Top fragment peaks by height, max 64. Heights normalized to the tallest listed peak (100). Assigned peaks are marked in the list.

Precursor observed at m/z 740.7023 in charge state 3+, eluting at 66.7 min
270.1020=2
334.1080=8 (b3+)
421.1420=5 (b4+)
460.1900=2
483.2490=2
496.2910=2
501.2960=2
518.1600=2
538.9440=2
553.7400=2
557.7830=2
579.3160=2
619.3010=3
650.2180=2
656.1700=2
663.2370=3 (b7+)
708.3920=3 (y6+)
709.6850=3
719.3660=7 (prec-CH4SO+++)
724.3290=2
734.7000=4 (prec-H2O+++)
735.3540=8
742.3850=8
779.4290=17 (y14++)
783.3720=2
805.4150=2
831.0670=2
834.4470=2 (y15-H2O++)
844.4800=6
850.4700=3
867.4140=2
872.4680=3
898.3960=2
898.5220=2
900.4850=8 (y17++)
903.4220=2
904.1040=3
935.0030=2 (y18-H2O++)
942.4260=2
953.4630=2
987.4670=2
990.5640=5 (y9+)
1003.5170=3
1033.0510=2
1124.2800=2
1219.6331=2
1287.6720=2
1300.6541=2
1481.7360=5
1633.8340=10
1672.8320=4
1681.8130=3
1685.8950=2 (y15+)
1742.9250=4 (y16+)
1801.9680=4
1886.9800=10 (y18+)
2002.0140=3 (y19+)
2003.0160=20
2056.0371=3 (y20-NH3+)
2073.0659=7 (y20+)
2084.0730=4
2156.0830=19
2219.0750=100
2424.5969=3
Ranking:
1. M(+15.99)ADSGGQPQLTQPGKLTEAFK 0.90
Calculated mass: 2219.0892 Da
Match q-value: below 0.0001
Source protein: Protein NDRG2 (NDRG2, Q9UN36)
Location: 288-308
Observed mass: 2219.085 Da
Residues whose order the peaks leave open: P8-Q12, P13-K15, L16-K21

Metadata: Organism: Homo sapiens. Sample conditions: material: esophageal biopsy. The peptides come from proteins digested with trypsin. The instrument was timsTOF Pro 2.